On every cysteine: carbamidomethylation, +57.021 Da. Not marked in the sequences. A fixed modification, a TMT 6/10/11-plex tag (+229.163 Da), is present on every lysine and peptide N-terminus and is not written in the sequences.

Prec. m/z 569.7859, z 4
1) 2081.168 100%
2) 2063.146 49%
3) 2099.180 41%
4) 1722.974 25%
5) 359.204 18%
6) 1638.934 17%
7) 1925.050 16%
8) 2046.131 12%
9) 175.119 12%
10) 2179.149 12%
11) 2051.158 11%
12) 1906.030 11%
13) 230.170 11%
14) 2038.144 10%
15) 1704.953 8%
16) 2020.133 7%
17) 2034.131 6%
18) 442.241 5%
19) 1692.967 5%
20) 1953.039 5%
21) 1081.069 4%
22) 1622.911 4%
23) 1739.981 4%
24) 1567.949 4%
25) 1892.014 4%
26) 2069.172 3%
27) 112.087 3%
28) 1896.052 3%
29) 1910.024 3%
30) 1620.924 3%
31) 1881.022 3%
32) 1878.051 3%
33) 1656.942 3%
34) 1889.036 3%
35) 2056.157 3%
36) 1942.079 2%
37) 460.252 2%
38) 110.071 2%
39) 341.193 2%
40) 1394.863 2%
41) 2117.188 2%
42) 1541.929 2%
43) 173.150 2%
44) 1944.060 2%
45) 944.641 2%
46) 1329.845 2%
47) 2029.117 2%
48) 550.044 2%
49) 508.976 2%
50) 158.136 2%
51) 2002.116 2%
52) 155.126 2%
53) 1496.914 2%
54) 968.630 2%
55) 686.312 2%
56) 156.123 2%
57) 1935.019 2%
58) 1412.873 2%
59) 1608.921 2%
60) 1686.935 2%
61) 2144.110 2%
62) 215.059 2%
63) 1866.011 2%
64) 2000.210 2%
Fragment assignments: 175.119 is y1, 359.204 is y3, 341.193 is y3-H2O, 442.241 is y4-H3PO4, 686.312 is y6-H3PO4, 968.630 is b4-NH3, 1394.863 is b8-H3PO4, 1638.934 is b10-H3PO4, 112.087 is immonium R-NH3, 230.170 is whole tag
Best match: LKERPSS[Phospho]REDT[Phospho]PSR, probability 0.40; alternatively LKERPS[Phospho]SREDT[Phospho]PSR, probability 0.40; alternatively something unlisted, probability 0.20
Protein match: Tight junction protein 2 (TJP2, Q9UDY2); Neutral mass: 2275.114 Da

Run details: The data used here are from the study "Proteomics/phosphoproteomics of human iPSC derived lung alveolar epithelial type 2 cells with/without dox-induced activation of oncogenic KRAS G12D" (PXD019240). Sample origin: Homo sapiens. The protein sample was treated with trypsin for digestion. Mass spectrometer used: Q Exactive HF-X. The software merged each recognised isotope cluster into one peak at charge 1.